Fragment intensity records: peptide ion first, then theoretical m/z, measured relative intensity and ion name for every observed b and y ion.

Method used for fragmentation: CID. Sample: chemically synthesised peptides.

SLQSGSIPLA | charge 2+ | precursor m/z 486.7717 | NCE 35
201.123 283 b_2
203.139 366 y_2
300.192 96 y_3
329.182 181 b_3
413.276 49 y_4
416.214 450 b_4
473.235 111 b_5
557.329 47 y_6
560.267 36 b_6
644.361 45 y_7
673.352 18 b_7
770.404 999 b_8
772.420 102 y_8
883.488 170 b_9
885.504 23 y_9

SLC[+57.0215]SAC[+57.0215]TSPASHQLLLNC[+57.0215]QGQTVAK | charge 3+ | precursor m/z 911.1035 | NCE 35
302.177 12 y_6 2+
317.218 37 y_3
361.154 53 b_3
366.206 7 y_7 2+
418.266 118 y_4
446.221 38 y_8 2+
448.186 32 b_4
503.243 56 y_9 2+
519.223 57 b_5
546.325 43 y_5
559.785 151 y_10 2+
603.346 296 y_6
616.327 145 y_11 2+
630.261 26 b_12 2+
672.869 41 y_12 2+
679.254 70 b_6
694.290 40 b_13 2+
731.405 248 y_7
736.898 172 y_13 2+
750.832 244 b_14 2+
780.302 146 b_7
805.428 146 y_14 2+
807.374 271 b_15 2+
863.916 659 b_16 2+
867.333 208 b_8
884.462 127 y_16 2+
891.435 491 y_8
920.938 46 b_17 2+
932.989 942 y_17 2+
964.386 42 b_9
976.505 752 y_18 2+
1000.953 79 b_18 2+
1005.478 999 y_9
1035.423 98 b_10
1064.982 864 b_19 2+
1118.562 804 y_10
1122.455 38 b_11
1231.646 310 y_11
1257.580 620 b_23 2+
1259.514 35 b_12
1322.636 28 y_24 2+
1344.730 22 y_12
1387.573 17 b_13
1500.657 51 b_14
1609.848 4 y_14
1613.741 105 b_15
1696.880 1 y_15
1726.825 74 b_16
1840.868 15 b_17

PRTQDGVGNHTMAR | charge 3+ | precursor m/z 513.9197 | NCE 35
175.119 75 y_1
178.108 1 b_3 2+
189.102 2 y_3 2+
242.137 15 b_4 2+
246.156 36 y_2
254.161 66 b_2
299.651 170 b_5 2+
308.155 168 y_5 2+
328.162 53 b_6 2+
355.209 34 b_3
365.177 101 y_6 2+
377.197 253 y_3
393.687 334 y_7 2+
406.206 56 b_8 2+
443.222 95 y_8 2+
463.228 457 b_9 2+
471.732 842 y_9 2+
478.244 898 y_4
483.267 108 b_4
529.246 27 y_10 2+
531.757 296 b_10 2+
582.281 189 b_11 2+
593.275 21 y_11 2+
598.294 999 b_5
615.303 245 y_5
643.799 127 y_12 2+
647.802 80 b_12 2+
655.316 317 b_6
683.320 187 b_13 2+
721.849 48 y_13 2+
729.346 93 y_6
754.384 261 b_7
786.368 255 y_7
811.406 120 b_8
885.436 10 y_8
925.449 141 b_9
942.457 6 y_9

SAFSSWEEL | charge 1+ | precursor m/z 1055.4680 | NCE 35
306.145 2 b_3
390.187 33 y_3
393.177 13 b_4
480.209 18 b_5
576.266 156 y_4
663.298 98 y_5
666.288 190 b_6
750.330 152 y_6
795.331 363 b_7
897.399 189 y_7
924.373 999 b_8
968.436 4 y_8